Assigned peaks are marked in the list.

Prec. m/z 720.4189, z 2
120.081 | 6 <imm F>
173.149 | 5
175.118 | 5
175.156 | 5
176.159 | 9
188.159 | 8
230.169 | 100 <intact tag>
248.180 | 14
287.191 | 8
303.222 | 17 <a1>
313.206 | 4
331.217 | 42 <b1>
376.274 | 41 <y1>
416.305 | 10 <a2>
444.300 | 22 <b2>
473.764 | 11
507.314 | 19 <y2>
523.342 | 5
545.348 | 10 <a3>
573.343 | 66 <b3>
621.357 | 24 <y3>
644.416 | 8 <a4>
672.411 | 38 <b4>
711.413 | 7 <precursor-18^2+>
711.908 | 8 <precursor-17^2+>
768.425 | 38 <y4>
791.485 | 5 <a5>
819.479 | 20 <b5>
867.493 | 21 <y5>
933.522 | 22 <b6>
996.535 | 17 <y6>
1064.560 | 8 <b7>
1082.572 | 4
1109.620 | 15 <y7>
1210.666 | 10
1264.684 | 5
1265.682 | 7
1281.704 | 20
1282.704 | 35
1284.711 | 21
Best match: [TMT6plex]-TIEVFNMK[TMT6plex]
Posterior probability: 0.99
Modified residues: a TMT 6/10/11-plex tag on the N-terminus and a TMT 6/10/11-plex tag on K8
Error: -1.9 ppm
Intensity explained: 76%
Bonds covered: 7 of 7
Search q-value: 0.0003
Protein match: PHAF1 protein CG7083 (CG7083, Q9VSH9)
Position in protein: 78-85

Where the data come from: Species of origin: Drosophila melanogaster. Proteins were subjected to digestion with trypsin. Mass spectrometer Orbitrap Fusion, fragmentation HCD.